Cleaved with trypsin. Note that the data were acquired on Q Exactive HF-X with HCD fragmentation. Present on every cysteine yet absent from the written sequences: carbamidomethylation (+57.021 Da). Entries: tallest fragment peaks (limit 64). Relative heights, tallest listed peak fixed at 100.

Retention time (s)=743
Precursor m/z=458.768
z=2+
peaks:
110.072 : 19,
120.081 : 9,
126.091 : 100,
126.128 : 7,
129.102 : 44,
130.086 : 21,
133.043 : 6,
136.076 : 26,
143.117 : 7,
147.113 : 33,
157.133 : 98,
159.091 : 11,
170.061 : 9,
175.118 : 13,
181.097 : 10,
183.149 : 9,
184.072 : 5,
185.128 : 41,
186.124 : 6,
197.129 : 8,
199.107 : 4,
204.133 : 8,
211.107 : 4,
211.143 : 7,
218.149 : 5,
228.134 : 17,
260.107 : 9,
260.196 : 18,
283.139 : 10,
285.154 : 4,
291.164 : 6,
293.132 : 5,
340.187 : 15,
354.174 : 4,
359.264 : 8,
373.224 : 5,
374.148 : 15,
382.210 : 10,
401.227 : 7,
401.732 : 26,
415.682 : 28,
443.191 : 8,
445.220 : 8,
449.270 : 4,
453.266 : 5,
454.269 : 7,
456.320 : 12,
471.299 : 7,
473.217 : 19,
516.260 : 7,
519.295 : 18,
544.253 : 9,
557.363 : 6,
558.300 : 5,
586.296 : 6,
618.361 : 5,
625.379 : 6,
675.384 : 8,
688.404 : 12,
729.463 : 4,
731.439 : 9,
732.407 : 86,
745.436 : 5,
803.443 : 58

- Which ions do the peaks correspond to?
  y1+ +K (147.11), y2+ +I (260.20), y3+ +V (359.26), y4+ +C (519.30), y5+ +V (618.36), y6+ +G (675.38), y7+ +G (732.41), y8+ +A (803.44), b2+ +LA (185.13), y1-H2O+ (129.10), y1-NH3+ (130.09), a2+ (157.13), internal AGGV (285.15), internal GGVC (374.15), imm(C(cam)) (133.04)

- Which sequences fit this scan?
  LAGGVCVIK (99%)